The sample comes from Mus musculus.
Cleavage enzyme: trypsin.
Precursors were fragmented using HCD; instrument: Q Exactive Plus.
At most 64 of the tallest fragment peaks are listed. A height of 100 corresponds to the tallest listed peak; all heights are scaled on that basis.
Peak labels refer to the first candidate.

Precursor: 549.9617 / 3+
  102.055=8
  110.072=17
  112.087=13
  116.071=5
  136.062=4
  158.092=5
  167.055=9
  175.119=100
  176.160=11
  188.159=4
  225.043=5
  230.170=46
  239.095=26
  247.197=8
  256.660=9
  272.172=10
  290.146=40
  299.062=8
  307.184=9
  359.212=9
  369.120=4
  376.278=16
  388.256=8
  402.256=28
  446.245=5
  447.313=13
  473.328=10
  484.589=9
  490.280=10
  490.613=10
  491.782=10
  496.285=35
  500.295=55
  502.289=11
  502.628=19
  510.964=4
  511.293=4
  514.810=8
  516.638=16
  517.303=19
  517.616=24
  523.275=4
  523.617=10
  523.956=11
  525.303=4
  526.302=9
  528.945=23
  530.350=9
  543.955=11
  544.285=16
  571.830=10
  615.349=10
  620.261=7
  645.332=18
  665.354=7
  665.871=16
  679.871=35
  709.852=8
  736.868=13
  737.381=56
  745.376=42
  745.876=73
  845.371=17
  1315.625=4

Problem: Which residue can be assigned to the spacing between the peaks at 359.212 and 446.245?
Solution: The spacing comes out at 87.033. That corresponds to serine (S), residue mass 87.032.

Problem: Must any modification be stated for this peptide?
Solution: Yes. Present: a TMT 6/10/11-plex tag on the N-terminus and a TMT 6/10/11-plex tag on K3.

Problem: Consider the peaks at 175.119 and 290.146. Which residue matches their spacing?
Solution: A difference of 115.027 is observed; it matches aspartate (D), residue mass 115.027.

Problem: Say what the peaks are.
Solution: 175.119 [y1 +R], 290.146 [y2 +D], 620.261 [y6], 845.371 [y8 +PQ], 645.332 [y10++ +SK(tmt)], 359.212 [b1 +(tmt)-E], 446.245 [b2 +S], 402.256 [b3++ +K(tmt)], 514.810 [b5++ +PQ], 571.830 [b7++ +GG], 615.349 [b8++ +S], 679.871 [b9++ +E], 737.381 [b10++ +D], 158.092 [y1-NH3], 543.955 [precursor-H2O+++], 544.285 [precursor-NH3+++], 102.055 [imm. E], 112.087 [imm. R-NH3], 230.170 [cleaved tag]

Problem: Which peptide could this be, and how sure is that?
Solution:
  (tmt)-ESK(tmt)PQGGSEDR - 99%

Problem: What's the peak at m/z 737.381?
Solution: The peak at m/z 737.381 is assigned to b10++, which represents the first 10 residues (ESKPQGGSED), charge 2+.